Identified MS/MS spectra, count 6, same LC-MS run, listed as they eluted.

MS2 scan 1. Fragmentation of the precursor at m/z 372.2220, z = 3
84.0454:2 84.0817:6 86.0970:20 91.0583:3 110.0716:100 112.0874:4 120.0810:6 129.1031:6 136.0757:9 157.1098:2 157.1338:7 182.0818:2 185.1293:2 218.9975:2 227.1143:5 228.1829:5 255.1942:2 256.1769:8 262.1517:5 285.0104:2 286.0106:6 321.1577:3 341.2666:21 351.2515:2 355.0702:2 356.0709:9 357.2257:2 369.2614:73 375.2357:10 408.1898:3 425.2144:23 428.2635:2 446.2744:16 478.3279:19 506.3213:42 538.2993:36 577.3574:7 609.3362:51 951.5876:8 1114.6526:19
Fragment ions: 86.0970 -> Imm-L/I; 110.0716 -> Imm-H; 112.0874 -> Imm-R-NH3; 120.0810 -> b_2-NH3^2; 136.0757 -> Imm-Y; 157.1338 -> int AI-CO; 182.0818 -> y_1; 185.1293 -> int AI; 228.1829 -> a_2; 256.1769 -> b_2; 321.1577 -> y_2-NH3; 341.2666 -> a_3; 351.2515 -> b_3-H2O; 357.2257 -> int ISR; 369.2614 -> b_3; 408.1898 -> y_3-NH3; 425.2144 -> y_3; 428.2635 -> int AISR; 478.3279 -> a_4; 506.3213 -> b_4; 538.2993 -> y_4; 577.3574 -> b_5; 609.3362 -> y_5; 1114.6526 -> precursor
Peptide call: RVLHAISRY - firm, 99%
Chemical formula: C50H83N17O12; Share of listed intensity explained: 84%; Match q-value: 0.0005; Species: Homo sapiens

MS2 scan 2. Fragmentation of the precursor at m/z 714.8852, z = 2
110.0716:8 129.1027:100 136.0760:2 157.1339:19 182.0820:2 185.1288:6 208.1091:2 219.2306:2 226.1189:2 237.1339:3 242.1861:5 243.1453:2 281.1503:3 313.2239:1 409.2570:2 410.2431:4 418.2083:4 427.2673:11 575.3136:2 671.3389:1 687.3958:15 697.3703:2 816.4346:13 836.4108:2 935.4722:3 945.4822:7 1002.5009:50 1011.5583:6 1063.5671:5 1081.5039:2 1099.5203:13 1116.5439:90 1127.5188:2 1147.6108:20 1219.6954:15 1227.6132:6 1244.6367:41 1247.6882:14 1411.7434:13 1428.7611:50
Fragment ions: 110.0716 -> Imm-H; 136.0760 -> Imm-Y; 157.1339 -> a_2; 182.0820 -> y_1; 185.1288 -> b_2; 237.1339 -> int HV; 242.1861 -> int LK; 243.1453 -> int KN; 281.1503 -> y_2; 313.2239 -> b_3; 409.2570 -> b_4-H2O; 410.2431 -> b_4-NH3; 418.2083 -> y_3; 427.2673 -> b_4; 687.3958 -> y_5; 816.4346 -> y_6; 945.4822 -> y_7; 1002.5009 -> y_8; 1011.5583 -> b_9; 1099.5203 -> y_9-NH3; 1116.5439 -> y_9; 1219.6954 -> a_11; 1227.6132 -> y_10-NH3; 1244.6367 -> y_10; 1247.6882 -> b_11; 1428.7611 -> precursor
Peptide call: ALKNGEEIRHVY - firm, 99%
Chemical formula: C63H101N19O19; Share of listed intensity explained: 71%; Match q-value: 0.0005; Species: Homo sapiens

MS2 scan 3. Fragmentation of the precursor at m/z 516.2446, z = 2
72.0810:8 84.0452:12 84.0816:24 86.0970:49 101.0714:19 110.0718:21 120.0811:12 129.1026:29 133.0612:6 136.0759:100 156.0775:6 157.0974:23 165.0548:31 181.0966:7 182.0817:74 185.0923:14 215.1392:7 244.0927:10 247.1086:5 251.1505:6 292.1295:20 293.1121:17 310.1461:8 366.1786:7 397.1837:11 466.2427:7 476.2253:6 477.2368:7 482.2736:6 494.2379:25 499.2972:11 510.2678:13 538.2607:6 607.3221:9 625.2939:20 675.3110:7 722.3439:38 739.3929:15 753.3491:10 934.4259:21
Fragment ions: 84.0452 -> Imm-Q-NH3; 86.0970 -> Imm-L/I; 101.0714 -> Imm-Q; 110.0718 -> Imm-H; 136.0759 -> Imm-Y; 157.0974 -> a_2; 182.0817 -> y_1; 185.0923 -> b_2; 244.0927 -> int DQ; 251.1505 -> int HL; 292.1295 -> y_2-H2O; 293.1121 -> y_2-NH3; 366.1786 -> int HLD; 397.1837 -> int SATH; 466.2427 -> a_5; 476.2253 -> b_5-H2O; 494.2379 -> b_5; 607.3221 -> b_6; 675.3110 -> y_5; 722.3439 -> b_7; 934.4259 -> y_8
Peptide call: PSATHLDQY - firm, 99%
Chemical formula: C45H66N12O16; Share of listed intensity explained: 68%; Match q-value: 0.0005; Species: Homo sapiens

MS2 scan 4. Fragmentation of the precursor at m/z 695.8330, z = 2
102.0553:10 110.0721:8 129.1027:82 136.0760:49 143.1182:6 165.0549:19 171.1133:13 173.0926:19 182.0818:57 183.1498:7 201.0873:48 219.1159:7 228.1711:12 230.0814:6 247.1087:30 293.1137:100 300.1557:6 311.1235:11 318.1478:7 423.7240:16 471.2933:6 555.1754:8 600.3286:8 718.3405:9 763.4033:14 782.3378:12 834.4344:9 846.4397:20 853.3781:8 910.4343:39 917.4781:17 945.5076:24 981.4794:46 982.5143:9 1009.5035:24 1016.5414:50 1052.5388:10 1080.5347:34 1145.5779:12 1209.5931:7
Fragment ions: 102.0553 -> Imm-E; 136.0760 -> Imm-Y; 143.1182 -> int VA-CO; 171.1133 -> int VA; 173.0926 -> int AE-CO; 182.0818 -> y_1; 201.0873 -> int AE; 228.1711 -> b_2; 293.1137 -> y_2-H2O; 300.1557 -> int VAE; 311.1235 -> y_2; 318.1478 -> int M[+15.9949]VA; 471.2933 -> b_4; 555.1754 -> int DEYM[+15.9949]; 600.3286 -> b_5; 763.4033 -> b_6; 846.4397 -> b_7-CH4SO; 910.4343 -> b_7; 945.5076 -> b_8-CH4SO; 1009.5035 -> b_8; 1016.5414 -> b_9-CH4SO; 1052.5388 -> a_9; 1080.5347 -> b_9; 1145.5779 -> b_10-CH4SO; 1209.5931 -> b_10
Peptide call: KVKDEYM[+15.9949]VAEY - firm, 99%
Chemical formula: C62H95N13O21S; Share of listed intensity explained: 67%; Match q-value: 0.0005; Species: Homo sapiens

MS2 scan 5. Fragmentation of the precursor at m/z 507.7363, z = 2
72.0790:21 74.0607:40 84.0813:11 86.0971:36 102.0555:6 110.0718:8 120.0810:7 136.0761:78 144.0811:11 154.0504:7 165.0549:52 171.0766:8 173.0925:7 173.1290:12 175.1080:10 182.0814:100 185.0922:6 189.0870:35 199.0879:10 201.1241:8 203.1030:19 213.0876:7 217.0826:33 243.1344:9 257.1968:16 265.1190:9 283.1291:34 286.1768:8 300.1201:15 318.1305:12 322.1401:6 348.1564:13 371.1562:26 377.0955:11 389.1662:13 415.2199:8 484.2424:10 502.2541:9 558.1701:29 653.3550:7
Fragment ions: 74.0607 -> Imm-T; 86.0971 -> Imm-L/I; 102.0555 -> Imm-E; 136.0761 -> Imm-Y; 173.0925 -> int TA; 175.1080 -> int TT-CO; 182.0814 -> y_1; 185.0922 -> int TT-H2O; 189.0870 -> a_2; 203.1030 -> int TT; 217.0826 -> b_2; 243.1344 -> int LE; 265.1190 -> y_2-H2O; 283.1291 -> y_2; 286.1768 -> int TAL; 300.1201 -> b_3-H2O; 318.1305 -> b_3; 371.1562 -> b_4-H2O; 389.1662 -> b_4; 415.2199 -> int ETAL; 484.2424 -> b_5-H2O; 502.2541 -> b_5
Peptide call: SETALETTY - firm, 99%
Chemical formula: C43H67N9O19; Share of listed intensity explained: 68%; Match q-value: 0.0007; Species: Homo sapiens

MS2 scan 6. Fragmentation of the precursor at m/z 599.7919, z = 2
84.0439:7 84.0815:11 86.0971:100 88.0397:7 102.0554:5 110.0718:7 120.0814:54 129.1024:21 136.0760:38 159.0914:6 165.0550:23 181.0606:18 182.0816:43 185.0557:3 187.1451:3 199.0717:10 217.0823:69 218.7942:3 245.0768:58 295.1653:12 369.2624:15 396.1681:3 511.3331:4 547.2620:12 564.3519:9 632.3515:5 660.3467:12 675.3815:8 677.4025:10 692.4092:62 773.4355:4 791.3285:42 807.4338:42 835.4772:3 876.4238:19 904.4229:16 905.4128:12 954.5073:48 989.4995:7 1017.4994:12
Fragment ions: 84.0439 -> Imm-E-H2O; 86.0971 -> Imm-L/I; 88.0397 -> a_1; 102.0554 -> Imm-E; 120.0814 -> Imm-F; 136.0760 -> Imm-Y; 182.0816 -> y_1; 217.0823 -> a_2; 245.0768 -> b_2; 295.1653 -> y_2; 396.1681 -> b_6^2; 511.3331 -> int QRIL; 547.2620 -> int FDQR; 564.3519 -> y_4; 675.3815 -> y_5-NH3; 692.4092 -> y_5; 791.3285 -> b_6; 807.4338 -> y_6; 876.4238 -> a_7; 904.4229 -> b_7; 954.5073 -> y_7; 989.4995 -> a_8; 1017.4994 -> b_8
Peptide call: DEFDQRILY - firm, 99%
Chemical formula: C54H79N13O18; Share of listed intensity explained: 80%; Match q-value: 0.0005; Species: Homo sapiens

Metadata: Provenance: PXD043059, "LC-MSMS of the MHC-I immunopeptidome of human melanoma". This one is from Homo sapiens. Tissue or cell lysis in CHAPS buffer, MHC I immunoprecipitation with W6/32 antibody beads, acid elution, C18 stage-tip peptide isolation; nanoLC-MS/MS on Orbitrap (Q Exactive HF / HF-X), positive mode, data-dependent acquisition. Experimental condition: extract: MHC class I immunoprecipitated peptides. Data were acquired on peptides that had not been treated with a protease.